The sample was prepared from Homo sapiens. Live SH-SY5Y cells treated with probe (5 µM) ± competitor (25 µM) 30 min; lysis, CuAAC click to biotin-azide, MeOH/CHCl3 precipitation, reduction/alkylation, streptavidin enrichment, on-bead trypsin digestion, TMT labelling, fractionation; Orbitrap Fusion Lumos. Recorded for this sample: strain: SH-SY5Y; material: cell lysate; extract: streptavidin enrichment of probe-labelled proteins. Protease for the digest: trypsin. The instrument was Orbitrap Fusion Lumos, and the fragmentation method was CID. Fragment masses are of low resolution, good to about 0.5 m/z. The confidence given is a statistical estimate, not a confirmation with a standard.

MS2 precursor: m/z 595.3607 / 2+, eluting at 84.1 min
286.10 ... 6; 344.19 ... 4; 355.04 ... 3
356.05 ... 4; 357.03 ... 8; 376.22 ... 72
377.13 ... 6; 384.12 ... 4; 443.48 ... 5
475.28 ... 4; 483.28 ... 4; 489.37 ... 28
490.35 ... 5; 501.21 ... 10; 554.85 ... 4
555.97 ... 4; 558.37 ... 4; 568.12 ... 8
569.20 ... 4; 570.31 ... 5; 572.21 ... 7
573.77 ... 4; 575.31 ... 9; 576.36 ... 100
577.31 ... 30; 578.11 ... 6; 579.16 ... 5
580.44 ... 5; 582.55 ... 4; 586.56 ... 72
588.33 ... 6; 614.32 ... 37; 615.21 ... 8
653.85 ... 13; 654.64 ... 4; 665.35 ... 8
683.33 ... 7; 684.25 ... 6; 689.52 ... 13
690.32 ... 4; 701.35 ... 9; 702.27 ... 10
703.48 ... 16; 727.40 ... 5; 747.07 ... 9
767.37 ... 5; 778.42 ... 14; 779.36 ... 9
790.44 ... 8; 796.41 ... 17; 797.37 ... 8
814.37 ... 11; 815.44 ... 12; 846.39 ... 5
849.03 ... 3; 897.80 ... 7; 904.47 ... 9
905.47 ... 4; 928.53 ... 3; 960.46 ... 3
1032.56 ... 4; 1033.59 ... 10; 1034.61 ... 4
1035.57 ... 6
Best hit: VWNTLSIK[+229.1629], probability 99%
Intensity explained: 63%
Cleavages seen: 6 of 7
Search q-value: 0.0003
Residues the ladder does not order: V1-W2
Explained peaks: 286.10 -> b2, 376.22 -> y1, 377.13 -> y1 13C, 483.28 -> b4-H2O, 489.37 -> y2, 490.35 -> y2 13C, 501.21 -> b4, 558.37 -> y3-H2O, 576.36 -> y3, 577.31 -> y3 13C, 586.56 -> p-H2O++, 614.32 -> b5, 615.21 -> b5 13C, 683.33 -> b6-H2O, 689.52 -> y4, 701.35 -> b6, 790.44 -> y5, 796.41 -> b7-H2O, 814.37 -> b7, 904.47 -> y6, 905.47 -> y6 13C